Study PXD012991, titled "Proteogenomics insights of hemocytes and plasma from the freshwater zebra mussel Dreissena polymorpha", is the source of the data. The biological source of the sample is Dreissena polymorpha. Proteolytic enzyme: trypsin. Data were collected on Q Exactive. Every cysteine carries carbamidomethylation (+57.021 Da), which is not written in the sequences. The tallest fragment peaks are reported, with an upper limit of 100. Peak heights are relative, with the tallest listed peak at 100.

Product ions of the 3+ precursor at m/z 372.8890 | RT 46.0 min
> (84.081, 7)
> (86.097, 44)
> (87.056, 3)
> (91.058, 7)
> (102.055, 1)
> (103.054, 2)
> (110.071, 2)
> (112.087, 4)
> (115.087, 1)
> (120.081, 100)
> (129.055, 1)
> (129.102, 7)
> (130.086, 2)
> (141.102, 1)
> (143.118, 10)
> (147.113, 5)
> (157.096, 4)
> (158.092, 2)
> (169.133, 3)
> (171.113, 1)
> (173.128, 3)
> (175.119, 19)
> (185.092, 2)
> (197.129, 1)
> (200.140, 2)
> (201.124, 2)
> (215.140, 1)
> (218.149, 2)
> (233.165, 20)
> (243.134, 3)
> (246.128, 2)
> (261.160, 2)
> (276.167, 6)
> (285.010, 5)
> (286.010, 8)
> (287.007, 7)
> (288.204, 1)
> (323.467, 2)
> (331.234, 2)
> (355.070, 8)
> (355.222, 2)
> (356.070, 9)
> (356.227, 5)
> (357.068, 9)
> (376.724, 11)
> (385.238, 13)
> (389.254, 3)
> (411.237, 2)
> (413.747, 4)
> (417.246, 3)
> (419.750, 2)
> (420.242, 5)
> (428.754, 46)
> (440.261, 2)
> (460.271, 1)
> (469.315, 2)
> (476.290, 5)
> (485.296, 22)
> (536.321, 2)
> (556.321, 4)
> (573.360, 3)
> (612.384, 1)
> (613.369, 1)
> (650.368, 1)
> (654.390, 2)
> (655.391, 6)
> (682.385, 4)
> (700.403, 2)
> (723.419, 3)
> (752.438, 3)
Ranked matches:
* FLSPVRLER (firm, 99%)
Modifications: none
Molecular formula: C51H85N15O13
Calculated monoisotopic mass: 1115.6451 Da
Precursor mass error: +0.0 ppm
Intensity explained: 69%
Bonds covered: 5 of 8
Protein match: UDP-N-acetylglucosamine diphosphorylase (DPMN_012763, A0A9D4N328)
Residues: 527-535
Organism: Dreissena polymorpha
Stretches of unproven order: P4-R6, L7-E8
Peak annotations: {"immonium L/I": 86.097, "immonium E": 102.055, "immonium R-NH3": 112.087, "immonium F": 120.081, "internal SP-CO": 157.096, "y1-NH3": 158.092, "internal PV-CO": 169.133, "internal LS-CO": 173.128, "y1": 175.119, "internal SP": 185.092, "internal PV": 197.129, "internal LS": 201.124, "internal LE-CO": 215.140, "a2": 233.165, "internal LE": 243.134, "b2": 261.160, "y6-NH3 2+": 376.724, "y6 2+": 385.238, "y3": 417.246, "y7-H2O 2+": 419.750, "y7-NH3 2+": 420.242, "y7 2+": 428.754, "internal SPVR": 440.261, "y8-H2O 2+": 476.290, "y8 2+": 485.296, "y4-NH3": 556.321, "y5-NH3": 655.391, "y6-NH3": 752.438}
Looks chimeric with: KGVAINFITR, 3+, precursor 373.56. Ions: y2 276.167, b4 356.227, y3 389.254, b5 469.315, y4 536.321